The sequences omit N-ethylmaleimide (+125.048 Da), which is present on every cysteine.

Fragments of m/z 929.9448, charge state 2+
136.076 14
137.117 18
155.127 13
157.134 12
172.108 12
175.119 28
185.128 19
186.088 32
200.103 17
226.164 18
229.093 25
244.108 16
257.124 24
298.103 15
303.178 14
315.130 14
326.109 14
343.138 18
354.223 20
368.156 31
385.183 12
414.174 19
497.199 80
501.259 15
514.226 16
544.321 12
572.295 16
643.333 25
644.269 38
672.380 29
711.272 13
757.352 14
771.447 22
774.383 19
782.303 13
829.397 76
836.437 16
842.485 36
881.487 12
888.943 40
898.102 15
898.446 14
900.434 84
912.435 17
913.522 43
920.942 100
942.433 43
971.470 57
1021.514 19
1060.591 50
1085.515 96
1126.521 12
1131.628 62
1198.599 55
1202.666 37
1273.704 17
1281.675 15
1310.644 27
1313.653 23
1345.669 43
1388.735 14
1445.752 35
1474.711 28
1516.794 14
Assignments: y1-H2O+ (137.117), y1+ (155.127), a2+ (172.108), int. GQ (186.088), b2+ (200.103), y2+ (226.164), b3+ (257.124), int. GQE (315.130), y4+ (354.223), b4-NH3+ (368.156), b4+ (385.183), b5-NH3+ (497.199), y5+ (501.259), b5+ (514.226), y6+ (572.295), y7+ (643.333), b6-NH3+ (644.269), b7-NH3+ (757.352), b7+ (774.383), y9+ (829.397), y10-CH4SO+ (836.437), y10+ (900.434), parent-H2O++ (920.942), b9-NH3+ (942.433), y11+ (971.470), y12-CH4SO+ (1021.514), y12+ (1085.515), y13+ (1198.599), y14-CH4SO+ (1281.675), y14+ (1345.669), y15+ (1474.711)
Suggested sequence: QAGQEFLNAAGEAAM(+15.99)GAAK(+8.01)
How sure: 99%
Calculated monoisotopic mass: 1857.8771 Da | Error: -1.1 ppm | Intensity explained: 59% | Cleavages seen: 15 of 18 | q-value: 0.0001 | Source protein: Calpain-A (CalpA, Q11002) | Protein's organism: Drosophila melanogaster | Measured neutral mass: 1857.875 Da | Order not shown by the fragments: Q1-A2, G11-E12, G16-A17

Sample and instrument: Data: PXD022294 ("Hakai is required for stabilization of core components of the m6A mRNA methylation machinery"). The biological material was derived from Drosophila melanogaster. Sample conditions: strain: S2R+; material: cells; silac mix: Hakai knockdown (heavy) vs lacZ control knockdown (light), forward. Proteins were proteolysed with trypsin. Instrument: Q Exactive Plus; fragmentation: HCD.